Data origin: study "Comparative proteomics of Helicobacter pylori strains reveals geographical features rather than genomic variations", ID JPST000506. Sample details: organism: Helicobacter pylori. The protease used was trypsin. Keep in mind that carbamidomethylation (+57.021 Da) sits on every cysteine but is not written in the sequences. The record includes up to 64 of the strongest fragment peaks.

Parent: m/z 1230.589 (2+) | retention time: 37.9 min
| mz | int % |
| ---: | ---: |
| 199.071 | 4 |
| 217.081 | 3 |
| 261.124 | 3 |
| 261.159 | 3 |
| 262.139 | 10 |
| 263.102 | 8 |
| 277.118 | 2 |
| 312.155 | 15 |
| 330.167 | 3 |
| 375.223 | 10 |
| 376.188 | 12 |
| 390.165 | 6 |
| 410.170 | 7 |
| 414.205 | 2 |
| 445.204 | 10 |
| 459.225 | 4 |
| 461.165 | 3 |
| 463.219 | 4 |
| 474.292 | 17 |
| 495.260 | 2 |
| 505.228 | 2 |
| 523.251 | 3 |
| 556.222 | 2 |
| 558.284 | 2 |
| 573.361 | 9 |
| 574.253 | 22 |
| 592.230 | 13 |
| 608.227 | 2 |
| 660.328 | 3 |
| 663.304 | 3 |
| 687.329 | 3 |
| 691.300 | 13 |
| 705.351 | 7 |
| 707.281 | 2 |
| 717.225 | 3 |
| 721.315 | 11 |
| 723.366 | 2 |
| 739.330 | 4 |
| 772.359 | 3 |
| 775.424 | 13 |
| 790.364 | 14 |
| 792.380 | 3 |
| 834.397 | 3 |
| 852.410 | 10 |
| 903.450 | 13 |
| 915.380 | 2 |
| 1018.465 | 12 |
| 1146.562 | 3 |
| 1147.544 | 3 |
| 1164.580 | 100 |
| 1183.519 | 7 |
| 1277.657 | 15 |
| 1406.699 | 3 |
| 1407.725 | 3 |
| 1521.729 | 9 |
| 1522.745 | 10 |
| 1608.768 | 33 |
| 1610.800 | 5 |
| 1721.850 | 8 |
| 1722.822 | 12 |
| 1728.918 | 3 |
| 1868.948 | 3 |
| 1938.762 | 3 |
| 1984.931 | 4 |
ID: ESLFDFLSDEIPYESDVVIDK [very strong, 99%]
PTMs: none
Chemical formula: C112H166N22O40
Calculated monoisotopic mass: 2459.1632 Da
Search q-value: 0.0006
Neutral mass: 2459.163 Da
Stretches of unproven order: E1-S2, F4-D5, P12-E14, S15-D16, D20-K21
Peaks accounted for:
mz,ion
199.071,b2-18
217.081,b2
261.124,internal-PY
261.159,internal-LF
262.139,y2
263.102,internal-FD
312.155,b3-18
330.167,b3
375.223,y3
376.188,internal-LFD
390.165,internal-PYE
410.170,internal-FDF
459.225,b4-18
463.219,internal-SLFD
474.292,y4
573.361,y5
574.253,b5-18
721.315,b6-18
739.330,b6
775.424,y7
834.397,b7-18
852.410,b7
1146.562,y10-18
1147.544,y10-17
1164.580,y10
1183.519,b10
1277.657,y11
1406.699,y12
1521.729,y13
1522.745,y13 13C
1608.768,y14
1721.850,y15
1868.948,y16